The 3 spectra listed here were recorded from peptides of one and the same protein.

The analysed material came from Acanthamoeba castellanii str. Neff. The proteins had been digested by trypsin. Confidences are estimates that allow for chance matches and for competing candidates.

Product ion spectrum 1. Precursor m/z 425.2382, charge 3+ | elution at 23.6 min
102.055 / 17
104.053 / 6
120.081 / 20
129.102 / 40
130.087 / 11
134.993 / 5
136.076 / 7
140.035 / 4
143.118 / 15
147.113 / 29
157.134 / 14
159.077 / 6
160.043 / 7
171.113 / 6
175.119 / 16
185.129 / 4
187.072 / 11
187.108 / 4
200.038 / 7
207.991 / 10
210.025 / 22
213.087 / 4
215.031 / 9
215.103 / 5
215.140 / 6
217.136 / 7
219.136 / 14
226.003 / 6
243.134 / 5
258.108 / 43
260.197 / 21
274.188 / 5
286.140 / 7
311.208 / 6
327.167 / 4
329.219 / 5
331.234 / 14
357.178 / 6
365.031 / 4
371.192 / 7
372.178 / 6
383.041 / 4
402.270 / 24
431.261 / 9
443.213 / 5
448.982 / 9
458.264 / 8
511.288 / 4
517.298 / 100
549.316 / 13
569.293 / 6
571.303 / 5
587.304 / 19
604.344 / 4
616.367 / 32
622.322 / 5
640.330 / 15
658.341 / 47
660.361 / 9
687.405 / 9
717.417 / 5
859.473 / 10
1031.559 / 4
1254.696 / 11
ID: SKIEEAVDAAIK
Conf.: secure
Annotation:
102.055 / 17 <E immonium>
104.053 / 6 <?>
120.081 / 20 <?>
129.102 / 40 <y1-H2O>
130.087 / 11 <y1-NH3>
134.993 / 5 <?>
136.076 / 7 <?>
140.035 / 4 <?>
143.118 / 15 <int AV-CO>
147.113 / 29 <y1>
157.134 / 14 <int AI-CO>
159.077 / 6 <int DA-CO>
160.043 / 7 <?>
171.113 / 6 <int AV>
175.119 / 16 <?>
185.129 / 4 <int AI>
187.072 / 11 <int DA>
187.108 / 4 <int VD-CO>
200.038 / 7 <?>
207.991 / 10 <?>
210.025 / 22 <?>
213.087 / 4 <?>
215.031 / 9 <?>
215.103 / 5 <int VD>
215.140 / 6 <int IE-CO>
217.136 / 7 <?>
219.136 / 14 <?>
226.003 / 6 <?>
243.134 / 5 <int IE>
258.108 / 43 <int DAA>
260.197 / 21 <y2>
274.188 / 5 <?>
286.140 / 7 <int AVD>
311.208 / 6 <b3-H2O>
327.167 / 4 <?>
329.219 / 5 <b3>
331.234 / 14 <y3>
357.178 / 6 <int AVDA>
365.031 / 4 <?>
371.192 / 7 <int DAAI>
372.178 / 6 <int IEE>
383.041 / 4 <?>
402.270 / 24 <y4>
431.261 / 9 <?>
443.213 / 5 <int IEEA>
448.982 / 9 <?>
458.264 / 8 <b4>
511.288 / 4 <?>
517.298 / 100 <y5>
549.316 / 13 <?>
569.293 / 6 <b5-H2O>
571.303 / 5 <?>
587.304 / 19 <b5>
604.344 / 4 <?>
616.367 / 32 <y6>
622.322 / 5 <?>
640.330 / 15 <b6-H2O>
658.341 / 47 <b6>
660.361 / 9 <?>
687.405 / 9 <y7>
717.417 / 5 <?>
859.473 / 10 <?>
1031.559 / 4 <?>
1254.696 / 11 <?>

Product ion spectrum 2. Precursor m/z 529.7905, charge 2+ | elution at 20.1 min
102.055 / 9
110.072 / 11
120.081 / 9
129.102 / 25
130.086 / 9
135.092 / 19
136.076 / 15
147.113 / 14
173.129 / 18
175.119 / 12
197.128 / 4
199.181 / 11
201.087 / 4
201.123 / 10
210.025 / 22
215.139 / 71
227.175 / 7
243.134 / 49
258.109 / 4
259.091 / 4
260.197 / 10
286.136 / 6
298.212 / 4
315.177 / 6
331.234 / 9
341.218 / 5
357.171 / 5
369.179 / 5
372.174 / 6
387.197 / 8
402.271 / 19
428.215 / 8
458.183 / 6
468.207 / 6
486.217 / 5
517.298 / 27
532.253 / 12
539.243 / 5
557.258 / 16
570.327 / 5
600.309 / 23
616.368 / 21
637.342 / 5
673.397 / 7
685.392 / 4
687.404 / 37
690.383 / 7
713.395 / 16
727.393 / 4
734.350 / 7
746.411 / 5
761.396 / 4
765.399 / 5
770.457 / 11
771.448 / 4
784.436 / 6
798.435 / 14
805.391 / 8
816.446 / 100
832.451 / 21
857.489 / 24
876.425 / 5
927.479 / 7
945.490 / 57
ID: IEEAVDAAIK
Conf.: secure
Annotation:
102.055 / 9 <E immonium>
110.072 / 11 <?>
120.081 / 9 <?>
129.102 / 25 <y1-H2O>
130.086 / 9 <y1-NH3>
135.092 / 19 <?>
136.076 / 15 <?>
147.113 / 14 <y1>
173.129 / 18 <?>
175.119 / 12 <?>
197.128 / 4 <?>
199.181 / 11 <?>
201.087 / 4 <int EA>
201.123 / 10 <?>
210.025 / 22 <?>
215.139 / 71 <a2>
227.175 / 7 <?>
243.134 / 49 <b2>
258.109 / 4 <int DAA>
259.091 / 4 <int EE>
260.197 / 10 <y2>
286.136 / 6 <?>
298.212 / 4 <?>
315.177 / 6 <?>
331.234 / 9 <y3>
341.218 / 5 <?>
357.171 / 5 <?>
369.179 / 5 <?>
372.174 / 6 <b3>
387.197 / 8 <?>
402.271 / 19 <y4>
428.215 / 8 <?>
458.183 / 6 <?>
468.207 / 6 <?>
486.217 / 5 <?>
517.298 / 27 <y5>
532.253 / 12 <?>
539.243 / 5 <?>
557.258 / 16 <?>
570.327 / 5 <?>
600.309 / 23 <?>
616.368 / 21 <y6>
637.342 / 5 <?>
673.397 / 7 <?>
685.392 / 4 <?>
687.404 / 37 <y7>
690.383 / 7 <?>
713.395 / 16 <?>
727.393 / 4 <?>
734.350 / 7 <?>
746.411 / 5 <?>
761.396 / 4 <?>
765.399 / 5 <?>
770.457 / 11 <?>
771.448 / 4 <?>
784.436 / 6 <?>
798.435 / 14 <y8-H2O>
805.391 / 8 <?>
816.446 / 100 <y8>
832.451 / 21 <?>
857.489 / 24 <?>
876.425 / 5 <?>
927.479 / 7 <y9-H2O>
945.490 / 57 <y9>

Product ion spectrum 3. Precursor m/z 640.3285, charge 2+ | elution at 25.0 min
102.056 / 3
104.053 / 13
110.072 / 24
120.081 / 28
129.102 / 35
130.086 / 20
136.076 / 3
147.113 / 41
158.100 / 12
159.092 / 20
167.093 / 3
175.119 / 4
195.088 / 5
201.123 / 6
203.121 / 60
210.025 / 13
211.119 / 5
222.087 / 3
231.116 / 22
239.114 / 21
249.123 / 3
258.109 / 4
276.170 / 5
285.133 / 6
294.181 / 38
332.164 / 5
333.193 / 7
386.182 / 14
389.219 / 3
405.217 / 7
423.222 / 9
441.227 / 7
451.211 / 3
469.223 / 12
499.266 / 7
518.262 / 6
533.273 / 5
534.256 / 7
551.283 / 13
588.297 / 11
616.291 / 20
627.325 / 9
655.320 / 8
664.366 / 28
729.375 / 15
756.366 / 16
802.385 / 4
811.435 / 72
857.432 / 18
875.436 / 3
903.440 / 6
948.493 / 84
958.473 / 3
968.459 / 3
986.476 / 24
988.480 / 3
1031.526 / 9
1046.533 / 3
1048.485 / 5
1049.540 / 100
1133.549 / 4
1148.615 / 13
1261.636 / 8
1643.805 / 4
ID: MVTHFIQEFK
Conf.: secure
Annotation:
102.056 / 3 <E immonium>
104.053 / 13 <M immonium>
110.072 / 24 <H immonium>
120.081 / 28 <F immonium>
129.102 / 35 <y1-H2O>
130.086 / 20 <y1-NH3>
136.076 / 3 <?>
147.113 / 41 <y1>
158.100 / 12 <?>
159.092 / 20 <?>
167.093 / 3 <?>
175.119 / 4 <?>
195.088 / 5 <?>
201.123 / 6 <int VT>
203.121 / 60 <a2>
210.025 / 13 <?>
211.119 / 5 <int TH-CO>
222.087 / 3 <?>
231.116 / 22 <b2>
239.114 / 21 <int TH>
249.123 / 3 <?>
258.109 / 4 <int QE>
276.170 / 5 <y2-H2O>
285.133 / 6 <int HF>
294.181 / 38 <y2>
332.164 / 5 <b3>
333.193 / 7 <?>
386.182 / 14 <int THF>
389.219 / 3 <int FIQ>
405.217 / 7 <y3-H2O>
423.222 / 9 <y3>
441.227 / 7 <a4>
451.211 / 3 <b4-H2O>
469.223 / 12 <b4>
499.266 / 7 <int THFI>
518.262 / 6 <int FIQE>
533.273 / 5 <y4-H2O>
534.256 / 7 <y4-NH3>
551.283 / 13 <y4>
588.297 / 11 <a5>
616.291 / 20 <b5>
627.325 / 9 <?>
655.320 / 8 <?>
664.366 / 28 <y5>
729.375 / 15 <b6>
756.366 / 16 <?>
802.385 / 4 <?>
811.435 / 72 <y6>
857.432 / 18 <b7>
875.436 / 3 <?>
903.440 / 6 <?>
948.493 / 84 <y7>
958.473 / 3 <?>
968.459 / 3 <b8-H2O>
986.476 / 24 <b8>
988.480 / 3 <?>
1031.526 / 9 <y8-H2O>
1046.533 / 3 <?>
1048.485 / 5 <?>
1049.540 / 100 <y8>
1133.549 / 4 <b9>
1148.615 / 13 <y9>
1261.636 / 8 <?>
1643.805 / 4 <?>

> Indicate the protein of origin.
High molecular weight heat shock protein (ACA1_387860, L8GG56).

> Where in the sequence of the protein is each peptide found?
MVTHFIQEFK (238-247), SKIEEAVDAAIK (571-582), IEEAVDAAIK (573-582).

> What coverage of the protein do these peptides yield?
In residues: 22 of 666, or 3%.